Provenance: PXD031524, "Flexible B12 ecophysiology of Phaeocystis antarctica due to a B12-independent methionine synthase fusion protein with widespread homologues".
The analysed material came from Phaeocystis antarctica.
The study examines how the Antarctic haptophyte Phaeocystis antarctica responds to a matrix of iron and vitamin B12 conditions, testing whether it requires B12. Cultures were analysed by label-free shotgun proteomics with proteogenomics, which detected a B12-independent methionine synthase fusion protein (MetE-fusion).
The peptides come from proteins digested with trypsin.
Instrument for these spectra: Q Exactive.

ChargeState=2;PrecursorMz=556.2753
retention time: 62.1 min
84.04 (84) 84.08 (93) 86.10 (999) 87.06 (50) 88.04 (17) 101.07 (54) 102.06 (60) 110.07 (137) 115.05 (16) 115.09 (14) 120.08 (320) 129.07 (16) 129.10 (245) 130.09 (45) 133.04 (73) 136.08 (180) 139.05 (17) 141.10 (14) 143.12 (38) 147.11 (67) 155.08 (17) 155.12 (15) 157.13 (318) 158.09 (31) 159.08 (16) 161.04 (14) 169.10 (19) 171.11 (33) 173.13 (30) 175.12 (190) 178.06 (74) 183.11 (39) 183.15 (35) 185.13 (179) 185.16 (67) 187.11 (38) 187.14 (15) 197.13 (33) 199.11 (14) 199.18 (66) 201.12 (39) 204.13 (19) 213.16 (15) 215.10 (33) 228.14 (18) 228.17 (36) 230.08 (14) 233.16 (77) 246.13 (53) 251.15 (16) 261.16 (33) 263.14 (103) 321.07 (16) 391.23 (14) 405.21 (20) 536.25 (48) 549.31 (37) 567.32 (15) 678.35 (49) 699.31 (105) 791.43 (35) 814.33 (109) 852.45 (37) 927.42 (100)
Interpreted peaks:
  175.12 y1
  405.21 y3
  536.25 y4
  699.31 y5
  814.33 y6
  927.42 y7
  185.13 b2
  158.09 y1-NH3
  157.13 a2
  84.04 Imm-E-H2O
  86.10 Imm-L/I
  88.04 Imm-D
  102.06 Imm-E
  136.08 Imm-Y
Proposed sequence: ALLDYMTER, very high
Formula: C48H78N12O16S
Theoretical neutral mass: 1110.5379 Da
Precursor mass error: -1.7 ppm
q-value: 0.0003
From protein: Peptidase M41 domain-containing protein (PANT1444_LOCUS16446, A0A7S0F2N5)
Position in protein: 94-102
Protein's organism: Phaeocystis antarctica
Neutral mass: 1110.536 Da